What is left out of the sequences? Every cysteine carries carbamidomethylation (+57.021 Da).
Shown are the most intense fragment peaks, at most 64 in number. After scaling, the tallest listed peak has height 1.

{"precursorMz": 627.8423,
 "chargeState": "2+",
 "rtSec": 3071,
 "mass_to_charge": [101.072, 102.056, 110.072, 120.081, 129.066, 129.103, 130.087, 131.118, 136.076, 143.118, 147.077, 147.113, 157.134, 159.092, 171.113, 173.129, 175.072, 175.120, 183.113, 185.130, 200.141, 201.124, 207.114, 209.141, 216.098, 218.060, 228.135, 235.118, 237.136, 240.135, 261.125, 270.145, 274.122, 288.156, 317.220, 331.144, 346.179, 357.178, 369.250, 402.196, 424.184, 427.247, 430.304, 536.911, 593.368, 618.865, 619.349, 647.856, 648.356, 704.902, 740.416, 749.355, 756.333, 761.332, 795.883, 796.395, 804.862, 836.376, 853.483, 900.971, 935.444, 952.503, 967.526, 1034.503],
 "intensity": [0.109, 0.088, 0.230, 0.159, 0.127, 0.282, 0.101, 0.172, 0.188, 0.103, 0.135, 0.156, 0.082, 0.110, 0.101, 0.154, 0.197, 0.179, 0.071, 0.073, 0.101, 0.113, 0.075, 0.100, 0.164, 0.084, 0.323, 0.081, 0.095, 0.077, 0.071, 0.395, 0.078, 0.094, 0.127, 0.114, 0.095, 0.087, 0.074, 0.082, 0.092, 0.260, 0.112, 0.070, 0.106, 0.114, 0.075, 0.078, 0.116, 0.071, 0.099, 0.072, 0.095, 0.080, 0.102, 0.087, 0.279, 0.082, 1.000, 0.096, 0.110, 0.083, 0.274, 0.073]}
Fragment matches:
- 147.11: y1 +K
- 317.22: y3 +GL
- 430.30: y4 +L
- 593.37: y5 +Y
- 853.48: y7 +PY
- 427.25: y7++
- 967.53: y8 +N
- 175.07: b2 +SS
- 288.16: b3 +L
- 402.20: b4 +N
- 129.10: y1-H2O
- 130.09: y1-NH3
- 270.15: b3-H2O
- 147.08: a2
- 136.08: imm Y
Suggested sequence: SSLNPYYLGLK (confidence 99%)
Calculated mass: 1253.6656 Da
Precursor error: +3.6 ppm
Backbone bonds with an ion: 7 of 10
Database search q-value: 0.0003
Measured neutral mass: 1253.670 Da
Stretches of unproven order: P5-Y6, G9-L10

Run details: The sample material stems from Cohnella sp. Sample details: strain: 56 VKM B-36720; genome: JAZDQE000000000; material: culture supernatant (secretome); extract: in-gel tryptic digest. The enzyme used for digestion was trypsin. Spectra were acquired by HCD fragmentation; the instrument was Q Exactive HF.